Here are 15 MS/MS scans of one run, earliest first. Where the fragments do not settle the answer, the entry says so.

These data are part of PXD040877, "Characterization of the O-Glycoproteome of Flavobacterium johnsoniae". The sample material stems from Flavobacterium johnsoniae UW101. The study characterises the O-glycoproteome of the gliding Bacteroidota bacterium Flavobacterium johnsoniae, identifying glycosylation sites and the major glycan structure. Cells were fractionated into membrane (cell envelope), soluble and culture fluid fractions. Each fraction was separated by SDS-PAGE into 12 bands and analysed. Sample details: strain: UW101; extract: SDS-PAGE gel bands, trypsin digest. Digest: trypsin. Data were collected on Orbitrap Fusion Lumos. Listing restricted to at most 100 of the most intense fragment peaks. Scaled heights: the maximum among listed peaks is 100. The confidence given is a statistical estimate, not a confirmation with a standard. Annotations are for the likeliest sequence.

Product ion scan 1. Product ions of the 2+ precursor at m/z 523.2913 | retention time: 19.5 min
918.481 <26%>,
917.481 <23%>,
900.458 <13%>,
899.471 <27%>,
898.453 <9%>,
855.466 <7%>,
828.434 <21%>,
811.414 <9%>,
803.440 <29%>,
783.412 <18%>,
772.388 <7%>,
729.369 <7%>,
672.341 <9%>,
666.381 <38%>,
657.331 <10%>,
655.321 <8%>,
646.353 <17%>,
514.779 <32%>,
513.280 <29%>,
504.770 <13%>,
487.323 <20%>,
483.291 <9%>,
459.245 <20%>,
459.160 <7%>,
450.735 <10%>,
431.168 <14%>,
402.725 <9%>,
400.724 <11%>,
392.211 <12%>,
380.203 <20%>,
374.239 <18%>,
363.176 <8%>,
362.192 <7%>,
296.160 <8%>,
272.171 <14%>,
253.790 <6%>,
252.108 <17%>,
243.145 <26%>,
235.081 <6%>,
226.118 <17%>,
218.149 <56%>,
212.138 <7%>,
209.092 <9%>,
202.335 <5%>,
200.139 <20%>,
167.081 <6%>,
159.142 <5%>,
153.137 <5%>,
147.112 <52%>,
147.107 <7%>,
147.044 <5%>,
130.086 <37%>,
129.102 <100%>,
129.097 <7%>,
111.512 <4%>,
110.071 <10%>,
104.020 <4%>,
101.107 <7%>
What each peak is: no ion series assigned
Peptide: unassigned

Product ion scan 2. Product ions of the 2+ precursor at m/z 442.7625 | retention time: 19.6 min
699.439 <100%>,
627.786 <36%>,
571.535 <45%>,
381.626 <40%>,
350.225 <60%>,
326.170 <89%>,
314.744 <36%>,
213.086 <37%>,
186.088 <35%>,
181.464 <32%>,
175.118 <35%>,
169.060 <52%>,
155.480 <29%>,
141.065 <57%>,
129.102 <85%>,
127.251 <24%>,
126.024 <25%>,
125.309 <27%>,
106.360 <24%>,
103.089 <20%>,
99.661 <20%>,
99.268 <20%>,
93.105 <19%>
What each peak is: no ion series assigned
Peptide: unassigned

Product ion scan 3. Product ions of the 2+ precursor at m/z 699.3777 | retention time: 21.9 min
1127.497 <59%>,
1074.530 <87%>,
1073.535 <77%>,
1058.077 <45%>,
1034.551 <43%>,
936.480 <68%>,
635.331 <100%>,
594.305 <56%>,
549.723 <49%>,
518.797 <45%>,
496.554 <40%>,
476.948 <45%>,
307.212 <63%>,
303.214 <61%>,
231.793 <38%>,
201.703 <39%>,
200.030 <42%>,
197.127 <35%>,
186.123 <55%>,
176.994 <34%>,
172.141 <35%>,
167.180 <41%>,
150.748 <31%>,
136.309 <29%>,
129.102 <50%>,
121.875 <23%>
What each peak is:
  303.214 y2
  936.480 y7
  1073.535 y8
  635.331 y10++
  129.102 y1-H2O
  307.212 b3-H2O
  1074.530 y8 M+1
Peptide: KPVHFEEIDRK, 90%
Taxon: Flavobacterium johnsoniae

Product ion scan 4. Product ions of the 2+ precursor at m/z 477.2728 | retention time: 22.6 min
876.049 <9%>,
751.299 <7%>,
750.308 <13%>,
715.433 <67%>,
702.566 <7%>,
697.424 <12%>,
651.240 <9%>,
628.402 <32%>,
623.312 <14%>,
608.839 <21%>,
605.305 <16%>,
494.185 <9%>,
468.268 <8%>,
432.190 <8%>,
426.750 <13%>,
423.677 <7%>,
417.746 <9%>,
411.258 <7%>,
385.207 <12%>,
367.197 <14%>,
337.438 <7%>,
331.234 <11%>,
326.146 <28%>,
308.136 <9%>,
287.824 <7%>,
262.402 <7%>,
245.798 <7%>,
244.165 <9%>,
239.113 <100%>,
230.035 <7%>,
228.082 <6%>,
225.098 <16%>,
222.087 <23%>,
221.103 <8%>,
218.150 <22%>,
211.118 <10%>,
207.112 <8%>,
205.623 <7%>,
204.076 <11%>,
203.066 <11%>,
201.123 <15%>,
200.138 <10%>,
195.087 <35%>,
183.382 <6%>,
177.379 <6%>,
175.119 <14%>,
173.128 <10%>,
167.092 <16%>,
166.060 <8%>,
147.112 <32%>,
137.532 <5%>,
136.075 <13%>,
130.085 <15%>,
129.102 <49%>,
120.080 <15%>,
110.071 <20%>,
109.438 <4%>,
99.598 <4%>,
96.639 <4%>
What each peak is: no ion series assigned
Peptide: no peptide assigned

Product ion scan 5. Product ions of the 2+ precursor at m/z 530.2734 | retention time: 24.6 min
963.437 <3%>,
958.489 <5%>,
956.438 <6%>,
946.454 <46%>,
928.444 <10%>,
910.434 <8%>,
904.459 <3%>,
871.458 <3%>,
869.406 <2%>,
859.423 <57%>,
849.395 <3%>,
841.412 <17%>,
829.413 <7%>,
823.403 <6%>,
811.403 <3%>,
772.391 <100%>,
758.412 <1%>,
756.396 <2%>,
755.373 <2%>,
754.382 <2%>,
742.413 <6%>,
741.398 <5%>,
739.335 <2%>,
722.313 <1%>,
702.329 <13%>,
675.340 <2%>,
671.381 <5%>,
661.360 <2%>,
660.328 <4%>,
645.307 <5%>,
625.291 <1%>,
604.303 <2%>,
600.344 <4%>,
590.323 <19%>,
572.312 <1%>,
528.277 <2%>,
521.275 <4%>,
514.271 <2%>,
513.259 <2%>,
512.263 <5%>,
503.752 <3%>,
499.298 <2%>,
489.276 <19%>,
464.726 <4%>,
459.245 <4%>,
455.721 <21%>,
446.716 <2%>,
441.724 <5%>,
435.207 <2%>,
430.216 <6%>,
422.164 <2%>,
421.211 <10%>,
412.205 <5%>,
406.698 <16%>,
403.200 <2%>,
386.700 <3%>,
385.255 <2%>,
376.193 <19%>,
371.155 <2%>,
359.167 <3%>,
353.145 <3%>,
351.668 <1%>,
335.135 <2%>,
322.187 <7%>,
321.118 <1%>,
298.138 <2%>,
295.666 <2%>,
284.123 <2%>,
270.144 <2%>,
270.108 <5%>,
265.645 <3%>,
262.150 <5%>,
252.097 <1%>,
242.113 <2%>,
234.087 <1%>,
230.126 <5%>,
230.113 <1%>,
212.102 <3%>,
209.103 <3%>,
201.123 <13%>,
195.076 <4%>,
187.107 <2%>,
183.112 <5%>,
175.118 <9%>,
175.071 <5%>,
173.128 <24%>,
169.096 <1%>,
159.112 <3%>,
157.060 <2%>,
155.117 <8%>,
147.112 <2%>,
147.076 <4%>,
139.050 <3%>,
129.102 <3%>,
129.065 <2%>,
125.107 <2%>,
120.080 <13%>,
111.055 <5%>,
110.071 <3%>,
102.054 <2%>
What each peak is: no ion series assigned
Peptide: unknown

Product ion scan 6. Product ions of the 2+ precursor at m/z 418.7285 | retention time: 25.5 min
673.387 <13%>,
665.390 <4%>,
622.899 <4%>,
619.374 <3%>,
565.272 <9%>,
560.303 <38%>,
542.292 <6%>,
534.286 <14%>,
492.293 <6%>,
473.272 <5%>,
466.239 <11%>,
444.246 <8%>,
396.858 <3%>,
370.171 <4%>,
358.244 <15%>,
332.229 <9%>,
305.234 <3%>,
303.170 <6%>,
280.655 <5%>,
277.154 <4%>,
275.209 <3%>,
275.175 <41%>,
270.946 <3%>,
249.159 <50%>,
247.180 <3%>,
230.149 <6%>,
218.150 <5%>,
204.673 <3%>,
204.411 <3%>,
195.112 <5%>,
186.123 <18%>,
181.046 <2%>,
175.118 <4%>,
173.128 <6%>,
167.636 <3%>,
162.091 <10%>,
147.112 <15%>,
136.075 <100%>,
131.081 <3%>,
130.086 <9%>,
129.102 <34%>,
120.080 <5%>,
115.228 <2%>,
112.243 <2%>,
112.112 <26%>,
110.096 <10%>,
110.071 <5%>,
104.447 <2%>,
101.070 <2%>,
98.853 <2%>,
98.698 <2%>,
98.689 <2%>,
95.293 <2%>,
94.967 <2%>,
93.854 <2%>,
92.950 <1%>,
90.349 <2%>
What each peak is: no ion series assigned
Peptide: no reliable match

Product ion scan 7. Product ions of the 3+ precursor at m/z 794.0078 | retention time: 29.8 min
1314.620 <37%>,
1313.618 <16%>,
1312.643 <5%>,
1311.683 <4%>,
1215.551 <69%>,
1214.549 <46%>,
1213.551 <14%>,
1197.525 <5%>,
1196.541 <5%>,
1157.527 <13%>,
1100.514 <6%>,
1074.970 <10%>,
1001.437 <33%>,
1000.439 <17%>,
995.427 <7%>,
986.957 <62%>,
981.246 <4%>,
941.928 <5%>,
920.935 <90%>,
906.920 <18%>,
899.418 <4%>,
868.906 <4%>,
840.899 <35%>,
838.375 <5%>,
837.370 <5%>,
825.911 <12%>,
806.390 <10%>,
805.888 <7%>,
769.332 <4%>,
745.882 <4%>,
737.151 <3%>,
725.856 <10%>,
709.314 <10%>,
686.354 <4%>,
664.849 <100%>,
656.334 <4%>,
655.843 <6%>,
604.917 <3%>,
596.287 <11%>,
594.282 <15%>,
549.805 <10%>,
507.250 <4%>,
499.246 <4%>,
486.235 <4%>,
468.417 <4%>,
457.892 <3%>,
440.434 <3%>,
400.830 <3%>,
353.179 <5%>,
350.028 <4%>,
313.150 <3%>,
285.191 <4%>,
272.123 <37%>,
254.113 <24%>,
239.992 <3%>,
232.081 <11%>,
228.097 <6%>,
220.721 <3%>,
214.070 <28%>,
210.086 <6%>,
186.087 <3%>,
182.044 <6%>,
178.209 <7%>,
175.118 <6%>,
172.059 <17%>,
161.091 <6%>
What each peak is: no ion series assigned
Peptide: unidentified

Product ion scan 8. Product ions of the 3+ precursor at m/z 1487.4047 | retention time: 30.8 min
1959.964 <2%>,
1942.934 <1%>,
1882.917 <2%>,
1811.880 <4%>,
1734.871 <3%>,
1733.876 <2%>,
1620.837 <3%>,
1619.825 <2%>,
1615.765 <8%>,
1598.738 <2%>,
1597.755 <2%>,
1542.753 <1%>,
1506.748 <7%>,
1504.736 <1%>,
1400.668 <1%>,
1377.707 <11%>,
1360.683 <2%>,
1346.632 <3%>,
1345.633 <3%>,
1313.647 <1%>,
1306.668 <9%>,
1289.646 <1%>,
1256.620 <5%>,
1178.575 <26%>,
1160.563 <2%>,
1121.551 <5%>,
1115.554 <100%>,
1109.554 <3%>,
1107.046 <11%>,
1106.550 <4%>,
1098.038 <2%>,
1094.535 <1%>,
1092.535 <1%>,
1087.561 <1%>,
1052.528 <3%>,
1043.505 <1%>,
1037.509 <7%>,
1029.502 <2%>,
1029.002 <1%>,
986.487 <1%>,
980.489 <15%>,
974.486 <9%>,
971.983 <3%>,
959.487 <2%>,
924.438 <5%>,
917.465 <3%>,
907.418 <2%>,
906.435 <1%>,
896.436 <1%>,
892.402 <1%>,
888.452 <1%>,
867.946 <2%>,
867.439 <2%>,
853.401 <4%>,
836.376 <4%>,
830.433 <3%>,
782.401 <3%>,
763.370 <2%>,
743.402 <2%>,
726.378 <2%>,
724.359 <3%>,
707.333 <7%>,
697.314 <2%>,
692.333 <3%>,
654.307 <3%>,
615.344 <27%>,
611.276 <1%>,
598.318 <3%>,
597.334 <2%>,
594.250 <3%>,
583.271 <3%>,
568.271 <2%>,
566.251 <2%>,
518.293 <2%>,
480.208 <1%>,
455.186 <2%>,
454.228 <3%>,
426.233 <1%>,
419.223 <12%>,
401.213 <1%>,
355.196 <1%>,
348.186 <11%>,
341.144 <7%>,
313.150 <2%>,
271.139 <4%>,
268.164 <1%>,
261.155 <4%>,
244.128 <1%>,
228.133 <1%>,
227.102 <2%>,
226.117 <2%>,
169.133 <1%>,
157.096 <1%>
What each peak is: no ion series assigned
Peptide: no reliable match

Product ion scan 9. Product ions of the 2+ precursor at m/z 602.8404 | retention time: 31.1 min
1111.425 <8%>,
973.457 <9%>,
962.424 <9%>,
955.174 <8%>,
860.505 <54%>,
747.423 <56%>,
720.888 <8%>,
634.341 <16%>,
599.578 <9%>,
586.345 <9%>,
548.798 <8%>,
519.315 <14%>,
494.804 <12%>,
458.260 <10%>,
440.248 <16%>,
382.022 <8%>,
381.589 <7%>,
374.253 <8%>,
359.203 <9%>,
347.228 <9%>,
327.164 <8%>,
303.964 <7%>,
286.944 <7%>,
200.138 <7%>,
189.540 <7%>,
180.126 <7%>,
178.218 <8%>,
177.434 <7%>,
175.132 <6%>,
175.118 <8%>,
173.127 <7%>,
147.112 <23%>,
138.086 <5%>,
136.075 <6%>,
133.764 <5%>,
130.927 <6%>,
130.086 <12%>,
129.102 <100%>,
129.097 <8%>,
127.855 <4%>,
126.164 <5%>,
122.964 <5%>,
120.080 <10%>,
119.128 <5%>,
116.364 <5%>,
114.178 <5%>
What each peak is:
  147.112 y1
  347.228 y3
  519.315 y5
  634.341 y6
  747.423 y7
  860.505 y8
  494.804 y9++
  458.260 b4
  129.102 y1-H2O
  130.086 y1-NH3
  327.164 b3-H2O
  440.248 b4-H2O
Peptide: DTKLIDTASLK, 99%
Taxon: Flavobacterium johnsoniae

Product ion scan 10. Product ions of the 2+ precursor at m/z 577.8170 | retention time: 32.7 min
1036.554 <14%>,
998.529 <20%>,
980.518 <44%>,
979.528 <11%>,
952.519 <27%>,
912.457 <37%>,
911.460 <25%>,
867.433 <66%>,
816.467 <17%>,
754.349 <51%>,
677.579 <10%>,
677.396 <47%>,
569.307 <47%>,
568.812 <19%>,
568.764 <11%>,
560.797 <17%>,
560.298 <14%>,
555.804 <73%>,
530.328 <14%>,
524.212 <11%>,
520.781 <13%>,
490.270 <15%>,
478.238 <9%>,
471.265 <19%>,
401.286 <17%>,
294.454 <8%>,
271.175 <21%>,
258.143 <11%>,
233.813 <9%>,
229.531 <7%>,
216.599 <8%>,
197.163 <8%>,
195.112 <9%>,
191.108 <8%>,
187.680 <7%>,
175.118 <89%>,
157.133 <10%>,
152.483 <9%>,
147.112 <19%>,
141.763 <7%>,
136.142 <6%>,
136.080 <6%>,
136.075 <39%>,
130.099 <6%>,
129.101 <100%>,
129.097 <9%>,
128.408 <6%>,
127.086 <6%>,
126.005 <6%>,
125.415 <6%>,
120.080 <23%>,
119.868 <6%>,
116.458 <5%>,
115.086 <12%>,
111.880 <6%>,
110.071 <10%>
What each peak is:
  175.118 y1
  401.286 y3
  530.328 y4
  677.396 y5
  478.238 b4
  754.349 b6
  867.433 b7
  980.518 b8
  271.175 y2-NH3
  816.467 y6-NH3
  979.528 y7-NH3
  490.270 y7-NH3++
  1036.554 y8-NH3
  952.519 a8
  568.812 p-H2O++
  569.307 p-NH3++
  120.080 imm. F
  136.075 imm. Y
Peptide: TGYRFEILR, 85%
Taxon: Flavobacterium johnsoniae

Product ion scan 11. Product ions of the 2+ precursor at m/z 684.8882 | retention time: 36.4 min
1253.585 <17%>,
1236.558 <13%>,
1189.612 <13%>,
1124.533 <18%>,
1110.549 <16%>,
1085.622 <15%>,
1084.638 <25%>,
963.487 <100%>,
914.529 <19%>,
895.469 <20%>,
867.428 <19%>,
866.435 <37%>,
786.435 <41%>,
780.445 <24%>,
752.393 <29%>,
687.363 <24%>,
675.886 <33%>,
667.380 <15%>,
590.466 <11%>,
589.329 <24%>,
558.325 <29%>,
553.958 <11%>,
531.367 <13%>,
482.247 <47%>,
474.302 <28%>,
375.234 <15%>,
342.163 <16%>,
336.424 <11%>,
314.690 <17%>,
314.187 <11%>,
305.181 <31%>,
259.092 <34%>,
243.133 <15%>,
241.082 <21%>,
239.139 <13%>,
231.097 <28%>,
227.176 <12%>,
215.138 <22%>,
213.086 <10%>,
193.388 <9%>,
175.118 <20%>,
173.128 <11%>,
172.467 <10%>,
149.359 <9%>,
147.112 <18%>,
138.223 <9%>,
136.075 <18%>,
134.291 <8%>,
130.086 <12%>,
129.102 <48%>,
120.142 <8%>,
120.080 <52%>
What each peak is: no ion series assigned
Peptide: not identified
Some peaks fit a peptide that may have been co-isolated: EEFPNYDVTVR/2 at m/z 684.82, with y1 175.118, b2 259.092, y3 375.234, y4 474.302, y5 589.329, y6 752.393, y7 866.435, y8 963.487

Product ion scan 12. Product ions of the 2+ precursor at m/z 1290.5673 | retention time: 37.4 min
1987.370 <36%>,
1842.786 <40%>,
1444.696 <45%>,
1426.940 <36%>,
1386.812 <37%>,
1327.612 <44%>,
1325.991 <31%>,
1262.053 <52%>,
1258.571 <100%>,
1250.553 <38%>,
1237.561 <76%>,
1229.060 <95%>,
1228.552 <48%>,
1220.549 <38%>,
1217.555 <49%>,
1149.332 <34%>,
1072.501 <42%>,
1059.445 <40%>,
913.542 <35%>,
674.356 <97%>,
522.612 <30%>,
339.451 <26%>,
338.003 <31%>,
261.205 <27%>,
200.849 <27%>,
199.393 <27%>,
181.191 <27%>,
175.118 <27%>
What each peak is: no ion series assigned
Peptide: no peptide assigned

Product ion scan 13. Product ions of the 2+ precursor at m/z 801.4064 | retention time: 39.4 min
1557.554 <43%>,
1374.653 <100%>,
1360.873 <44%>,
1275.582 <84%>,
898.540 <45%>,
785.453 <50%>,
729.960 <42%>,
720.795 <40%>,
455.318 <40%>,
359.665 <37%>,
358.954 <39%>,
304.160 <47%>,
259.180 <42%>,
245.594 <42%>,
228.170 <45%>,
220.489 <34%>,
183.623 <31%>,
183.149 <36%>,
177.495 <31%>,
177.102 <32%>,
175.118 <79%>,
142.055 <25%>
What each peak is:
  175.118 y1
  304.160 y2
  1275.582 y10
  1374.653 y11
  228.170 b2
Peptide: VKVDEVEALWEER, 70%

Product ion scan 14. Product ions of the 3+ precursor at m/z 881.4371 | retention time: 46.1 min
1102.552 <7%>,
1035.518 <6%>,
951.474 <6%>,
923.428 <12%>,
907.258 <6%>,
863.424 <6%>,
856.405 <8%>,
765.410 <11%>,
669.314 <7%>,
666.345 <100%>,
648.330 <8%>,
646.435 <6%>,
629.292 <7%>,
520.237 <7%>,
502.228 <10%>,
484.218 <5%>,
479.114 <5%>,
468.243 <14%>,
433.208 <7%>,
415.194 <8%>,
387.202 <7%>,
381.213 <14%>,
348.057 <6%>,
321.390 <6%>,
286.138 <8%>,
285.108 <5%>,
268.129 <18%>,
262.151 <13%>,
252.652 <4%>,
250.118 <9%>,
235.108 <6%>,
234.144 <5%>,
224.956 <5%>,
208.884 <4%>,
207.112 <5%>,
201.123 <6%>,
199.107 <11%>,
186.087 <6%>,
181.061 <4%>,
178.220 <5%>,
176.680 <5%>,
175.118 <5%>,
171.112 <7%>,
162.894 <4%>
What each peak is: no ion series assigned
Peptide: unassigned

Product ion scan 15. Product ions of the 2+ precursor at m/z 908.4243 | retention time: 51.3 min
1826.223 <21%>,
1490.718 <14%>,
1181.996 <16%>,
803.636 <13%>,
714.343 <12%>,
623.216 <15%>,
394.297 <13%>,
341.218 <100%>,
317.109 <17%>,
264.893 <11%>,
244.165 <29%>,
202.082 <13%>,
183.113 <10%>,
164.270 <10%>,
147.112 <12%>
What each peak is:
  147.112 y1
  244.165 y2
  341.218 y3
  317.109 b3
  202.082 int(NS)
Peptide: SDNSDLYDVFTAFPPK, 90%
Taxon: Flavobacterium johnsoniae